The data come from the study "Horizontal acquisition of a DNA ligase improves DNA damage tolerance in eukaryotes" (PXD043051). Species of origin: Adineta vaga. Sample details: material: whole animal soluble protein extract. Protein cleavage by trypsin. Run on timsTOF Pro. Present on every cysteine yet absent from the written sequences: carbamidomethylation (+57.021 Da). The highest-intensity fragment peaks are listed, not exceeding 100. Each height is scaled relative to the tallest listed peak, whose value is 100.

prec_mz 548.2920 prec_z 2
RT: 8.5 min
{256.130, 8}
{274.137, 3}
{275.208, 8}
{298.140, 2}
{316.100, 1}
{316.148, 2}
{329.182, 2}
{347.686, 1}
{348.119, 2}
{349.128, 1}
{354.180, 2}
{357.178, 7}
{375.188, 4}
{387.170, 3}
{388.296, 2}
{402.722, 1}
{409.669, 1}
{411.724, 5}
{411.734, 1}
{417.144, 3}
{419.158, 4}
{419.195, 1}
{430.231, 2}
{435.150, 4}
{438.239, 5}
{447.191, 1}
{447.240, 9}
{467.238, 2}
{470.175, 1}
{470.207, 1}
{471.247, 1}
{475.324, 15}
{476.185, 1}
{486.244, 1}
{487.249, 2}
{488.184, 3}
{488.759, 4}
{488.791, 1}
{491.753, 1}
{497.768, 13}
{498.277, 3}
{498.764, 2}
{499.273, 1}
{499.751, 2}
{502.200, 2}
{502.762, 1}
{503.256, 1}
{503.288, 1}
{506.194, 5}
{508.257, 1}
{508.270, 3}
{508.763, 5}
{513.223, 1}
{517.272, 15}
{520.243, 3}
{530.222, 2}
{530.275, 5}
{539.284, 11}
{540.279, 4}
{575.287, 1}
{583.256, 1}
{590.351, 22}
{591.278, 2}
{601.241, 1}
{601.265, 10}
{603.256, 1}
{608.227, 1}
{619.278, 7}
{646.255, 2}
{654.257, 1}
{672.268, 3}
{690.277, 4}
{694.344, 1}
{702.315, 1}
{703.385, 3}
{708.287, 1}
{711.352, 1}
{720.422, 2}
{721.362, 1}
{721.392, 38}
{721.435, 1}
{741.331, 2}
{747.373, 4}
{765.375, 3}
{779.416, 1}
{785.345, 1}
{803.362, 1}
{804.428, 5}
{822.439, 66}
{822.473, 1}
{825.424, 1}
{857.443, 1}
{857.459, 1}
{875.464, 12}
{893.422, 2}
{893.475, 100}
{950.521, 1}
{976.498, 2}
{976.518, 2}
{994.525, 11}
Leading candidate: TTATMDSIKK - very high
Monoisotopic mass: 1094.5642 Da
Intensity explained: 70%
Bonds covered: 8 of 9
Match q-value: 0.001
Measured neutral mass: 1094.569 Da
Cleavage: one end was not made by the enzyme
Stretches of unproven order: none
Fragment annotation:
- 256.130: b_3-H2O
- 274.137: b_3
- 275.208: y_2
- 298.140: int(DSI-H2O)
- 316.148: int(DSI)
- 357.178: b_4-H2O
- 375.188: b_4
- 388.296: y_3
- 402.722: y_7-H2O 2+
- 411.724: y_7 2+
- 419.158: int(ATMD)
- 438.239: y_8-H2O 2+
- 447.191: int(MDSI)
- 447.240: y_8 2+
- 475.324: y_4
- 488.759: y_9-H2O 2+
- 497.768: y_9 2+
- 539.284: prec-H2O 2+
- 590.351: y_5
- 690.277: b_7-H2O
- 703.385: y_6-H2O
- 708.287: b_7
- 721.392: y_6
- 803.362: b_8-H2O
- 804.428: y_7-H2O
- 822.439: y_7
- 875.464: y_8-H2O
- 893.475: y_8
- 976.518: y_9-H2O
- 994.525: y_9